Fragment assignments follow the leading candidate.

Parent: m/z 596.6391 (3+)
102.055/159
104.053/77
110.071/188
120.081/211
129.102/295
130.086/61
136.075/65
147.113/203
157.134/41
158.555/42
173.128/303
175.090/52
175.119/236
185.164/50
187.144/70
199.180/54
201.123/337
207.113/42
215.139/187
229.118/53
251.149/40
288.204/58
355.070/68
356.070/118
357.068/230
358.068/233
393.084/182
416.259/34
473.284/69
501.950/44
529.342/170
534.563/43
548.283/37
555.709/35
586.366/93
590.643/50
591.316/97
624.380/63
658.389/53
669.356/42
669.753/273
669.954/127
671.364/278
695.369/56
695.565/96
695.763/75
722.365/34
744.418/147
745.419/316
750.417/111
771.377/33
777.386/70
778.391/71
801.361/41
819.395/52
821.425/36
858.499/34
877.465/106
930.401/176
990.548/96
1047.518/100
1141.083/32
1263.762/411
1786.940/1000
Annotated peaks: y1 at 175.119 | y2 at 288.204 | y3 at 416.259 | y4 at 529.342 | y5 at 658.389 | y6 at 745.419 | y7 at 858.499 | b7 at 801.361 | b8 at 930.401 | precursor-H2O(3+) at 590.643 | imm E at 102.055
ID: KLGEDEEELSELQLR, 90%
Error: +0.3 ppm | Explained intensity: 16% | Protein match: Zinc finger C3H1 domain-containing protein (ZFC3H1, O60293) | Position in protein: 361-375 | Order not shown by the fragments: K1-E7

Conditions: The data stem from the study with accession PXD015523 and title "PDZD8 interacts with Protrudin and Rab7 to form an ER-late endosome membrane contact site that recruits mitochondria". Origin (species): Homo sapiens. Conditions of this sample: strain: HCT116; material: cells; treatment: DSP crosslinking; extract: immunoprecipitation, on-bead tryptic digest. The protein sample was treated with trypsin for digestion. The instrument used was Q Exactive Plus. Fragment m/z values are singly charged equivalents where a charge could be assigned, and as recorded otherwise.